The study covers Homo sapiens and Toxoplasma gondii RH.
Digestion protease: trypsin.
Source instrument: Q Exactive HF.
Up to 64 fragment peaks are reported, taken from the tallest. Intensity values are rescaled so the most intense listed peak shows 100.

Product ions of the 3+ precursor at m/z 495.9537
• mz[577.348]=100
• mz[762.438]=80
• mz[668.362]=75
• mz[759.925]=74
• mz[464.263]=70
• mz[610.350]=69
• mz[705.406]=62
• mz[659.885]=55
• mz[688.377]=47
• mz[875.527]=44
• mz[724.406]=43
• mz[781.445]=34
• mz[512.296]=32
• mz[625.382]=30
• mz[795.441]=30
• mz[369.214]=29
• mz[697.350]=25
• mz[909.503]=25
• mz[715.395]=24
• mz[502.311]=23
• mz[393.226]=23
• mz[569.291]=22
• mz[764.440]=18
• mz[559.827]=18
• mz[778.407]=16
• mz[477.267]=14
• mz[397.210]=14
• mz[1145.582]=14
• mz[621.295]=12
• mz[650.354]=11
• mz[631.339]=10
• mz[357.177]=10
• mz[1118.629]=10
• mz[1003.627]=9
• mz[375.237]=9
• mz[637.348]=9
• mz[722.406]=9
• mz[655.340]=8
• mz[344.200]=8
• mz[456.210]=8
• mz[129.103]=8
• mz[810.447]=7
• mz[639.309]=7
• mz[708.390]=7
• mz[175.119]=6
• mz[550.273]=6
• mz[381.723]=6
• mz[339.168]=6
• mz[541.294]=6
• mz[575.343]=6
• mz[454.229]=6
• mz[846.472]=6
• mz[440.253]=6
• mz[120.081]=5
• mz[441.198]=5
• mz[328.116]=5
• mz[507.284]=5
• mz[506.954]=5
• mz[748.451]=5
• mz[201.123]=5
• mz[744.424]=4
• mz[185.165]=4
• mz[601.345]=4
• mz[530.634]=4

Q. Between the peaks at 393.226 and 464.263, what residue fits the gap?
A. Difference 71.037, in line with alanine (A) (residue mass 71.037).

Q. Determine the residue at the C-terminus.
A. Arginine (R)

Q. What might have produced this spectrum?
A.
1) VLKPDDIQLAFAR (confident)

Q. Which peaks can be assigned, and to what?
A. 120.081 immonium F; 175.119 y1; 185.165 a2; 328.116 internal PDD; 393.226 y3; 441.198 internal PDDI; 456.210 internal KPDD; 464.263 y4; 577.348 y5; 637.348 y11++; 650.354 b6-H2O; 668.362 b6; 688.377 y6-NH3; 705.406 y6; 781.445 b7; 909.503 b8
Apparently also in the isolation window: QDLPNAM(+15.99)TAAEVTDKLHLHSIR, charge 5, m/z 496.06; its peaks: 357.177 b3; 375.237 y3; 454.229 b4; 512.296 y4; 625.382 y5; 639.309 b6; 762.438 y6; 875.527 y7